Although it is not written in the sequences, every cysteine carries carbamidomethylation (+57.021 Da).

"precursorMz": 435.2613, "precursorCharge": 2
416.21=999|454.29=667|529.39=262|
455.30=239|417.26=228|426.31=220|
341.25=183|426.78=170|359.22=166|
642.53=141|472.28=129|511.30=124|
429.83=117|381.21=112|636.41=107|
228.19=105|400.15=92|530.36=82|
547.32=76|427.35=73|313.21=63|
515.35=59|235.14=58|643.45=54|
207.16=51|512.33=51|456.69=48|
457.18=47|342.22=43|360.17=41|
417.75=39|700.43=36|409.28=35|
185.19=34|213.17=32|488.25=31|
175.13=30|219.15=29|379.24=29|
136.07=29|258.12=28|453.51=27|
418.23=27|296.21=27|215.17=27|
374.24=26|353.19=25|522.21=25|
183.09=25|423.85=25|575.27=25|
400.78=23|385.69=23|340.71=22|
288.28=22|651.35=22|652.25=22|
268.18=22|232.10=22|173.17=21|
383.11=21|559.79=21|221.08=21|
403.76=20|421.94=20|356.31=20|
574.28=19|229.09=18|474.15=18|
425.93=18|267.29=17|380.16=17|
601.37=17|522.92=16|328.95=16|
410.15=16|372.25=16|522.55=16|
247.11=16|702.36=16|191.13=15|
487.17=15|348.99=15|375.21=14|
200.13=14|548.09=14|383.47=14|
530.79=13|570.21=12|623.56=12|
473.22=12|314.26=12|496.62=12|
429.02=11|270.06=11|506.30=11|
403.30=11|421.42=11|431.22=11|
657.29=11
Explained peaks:
- y4, 416.21
- b5, 454.29
- y5, 529.39
- b5 isotope, 455.30
- y4 isotope, 417.26
- b4, 341.25
- y3, 359.22
- y6, 642.53
- b6, 511.30
- b3, 228.19
- y5 isotope, 530.36
- y6 isotope, 643.45
- y3 isotope, 360.17
- y1, 175.13
Suggested sequence: AGVLLGPSR
Estimated confidence: firm, 99%
PTMs: none
Chemical formula: C38H68N12O11
Calculated mass: 868.5131 Da
Error: -5.7 ppm
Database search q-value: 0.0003

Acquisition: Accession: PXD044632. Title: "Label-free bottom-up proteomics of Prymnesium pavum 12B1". The sample was obtained from Prymnesium parvum. Recorded for this sample: strain: 12B1; material: lyophilized cell pellet; extract: tryptic peptides (urea/SDS lysate). The peptides result from digestion with trypsin. Instrument: Orbitrap Fusion (fragmentation by CID). Expect fragment mass errors of up to 0.5 m/z.